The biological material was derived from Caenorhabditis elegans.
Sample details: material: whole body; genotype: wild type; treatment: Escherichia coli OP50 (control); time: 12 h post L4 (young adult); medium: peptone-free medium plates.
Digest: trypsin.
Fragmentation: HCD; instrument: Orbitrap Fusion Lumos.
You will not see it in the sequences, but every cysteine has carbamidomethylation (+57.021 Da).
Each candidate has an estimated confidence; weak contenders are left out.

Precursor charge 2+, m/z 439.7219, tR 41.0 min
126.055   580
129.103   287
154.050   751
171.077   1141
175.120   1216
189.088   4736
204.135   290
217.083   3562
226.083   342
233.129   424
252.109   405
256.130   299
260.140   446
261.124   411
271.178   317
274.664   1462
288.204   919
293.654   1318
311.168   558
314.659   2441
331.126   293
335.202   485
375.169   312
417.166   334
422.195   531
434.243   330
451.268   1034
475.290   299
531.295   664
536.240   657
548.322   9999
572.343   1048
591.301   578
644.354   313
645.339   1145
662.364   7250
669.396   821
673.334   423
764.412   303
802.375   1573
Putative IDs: {"SENPYLR": "99%"}
Formula: C38H59N11O13 | Calculated monoisotopic mass: 877.4294 Da | Protein's organism: Caenorhabditis elegans | Observed mass: 877.429 Da
Ions assigned: 175.120: y1 | 288.204: y2 | 451.268: y3 | 548.322: y4 | 274.664: y4^2 | 662.364: y5 | 217.083: b2 | 331.126: b3 | 271.178: y2-NH3 | 434.243: y3-NH3 | 531.295: y4-NH3 | 645.339: y5-NH3 | 189.088: a2 | 233.129: internal-PY-CO | 261.124: internal-PY | 375.169: internal-NPY
Likely also present: FHHNIPPSALGK, charge 3, m/z 439.91; its peaks: 204.135: y2 | 422.195: b3 | 475.290: y5 | 536.240: b4 | 572.343: y6 | 669.396: y7